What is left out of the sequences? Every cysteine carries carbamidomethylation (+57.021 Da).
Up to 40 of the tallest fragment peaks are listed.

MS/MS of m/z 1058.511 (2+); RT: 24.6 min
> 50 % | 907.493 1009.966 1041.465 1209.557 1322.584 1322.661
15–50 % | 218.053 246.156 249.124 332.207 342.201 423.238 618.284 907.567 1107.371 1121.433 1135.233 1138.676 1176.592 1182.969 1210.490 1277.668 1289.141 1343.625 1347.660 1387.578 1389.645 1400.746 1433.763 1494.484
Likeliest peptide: IVEIDSHIGCAMSGLTADAR [possible]
Fragment matches:
- y2, 246.156
- b3, 342.201
- b8, 907.493
- y12, 1209.557

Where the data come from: Conditions of this sample: organism: Schwanniomyces etchellsii; strain: CECT 11406; material: yeast cells. The proteins underwent trypsin digestion. The mass spectrometer was TripleTOF 6600+.